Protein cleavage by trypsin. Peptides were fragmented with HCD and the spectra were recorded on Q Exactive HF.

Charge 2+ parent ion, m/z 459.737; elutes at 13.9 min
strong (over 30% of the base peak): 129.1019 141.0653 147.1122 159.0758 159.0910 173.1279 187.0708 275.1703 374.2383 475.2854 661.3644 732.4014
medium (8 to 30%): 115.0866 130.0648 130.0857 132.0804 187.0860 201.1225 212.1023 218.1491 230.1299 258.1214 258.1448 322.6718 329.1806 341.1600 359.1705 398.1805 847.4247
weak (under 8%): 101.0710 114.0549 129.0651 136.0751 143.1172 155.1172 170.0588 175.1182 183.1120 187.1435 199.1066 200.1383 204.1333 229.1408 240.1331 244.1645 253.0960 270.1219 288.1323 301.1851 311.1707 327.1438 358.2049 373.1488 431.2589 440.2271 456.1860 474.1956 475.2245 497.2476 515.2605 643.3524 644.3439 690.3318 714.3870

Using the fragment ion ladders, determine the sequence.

At charge 2+, a precursor m/z of 459.737 gives a neutral mass of 917.459 Da.

The y series is read from the C-terminus and starts from water plus a proton (19.018):
y1 147.1122: +128.0944 = K
y2 218.1491: +71.0369 = A
y3 275.1703: +57.0212 = G
y4 374.2383: +99.0680 = V
y5 475.2854: +101.0471 = T
y6 661.3644: +186.0790 = W
y7 732.4014: +71.0370 = A
y8 847.4247: +115.0233 = D
MH+ exceeds the last y ion by 71.04, corresponding to A

The peptide comes out as ADAWTVGAK, calculated mass 917.461 Da.

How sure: 0.99
Fragment matches:
- 101.0710: int(GA-CO)
- 129.0651: int(GA)
- 129.1019: y1-H2O
- 130.0857: y1-NH3
- 147.1122: y1
- 159.0758: a2
- 159.0910: imm W
- 187.0708: b2
- 200.1383: y2-H2O
- 201.1225: y2-NH3
- 218.1491: y2
- 229.1408: y5-H2O^2
- 230.1299: int(AW-CO)
- 258.1214: int(AW)
- 258.1448: y3-NH3
- 270.1219: int(WT-H2O)
- 275.1703: y3
- 288.1323: int(WT)
- 322.6718: y6-NH3^2
- 329.1806: int(TVGA)
- 341.1600: int(AWT-H2O)
- 359.1705: int(AWT)
- 373.1488: int(DAW)
- 374.2383: y4
- 474.1956: int(DAWT)
- 475.2854: y5
- 643.3524: y6-H2O
- 644.3439: y6-NH3
- 661.3644: y6
- 714.3870: y7-H2O
- 732.4014: y7
- 847.4247: y8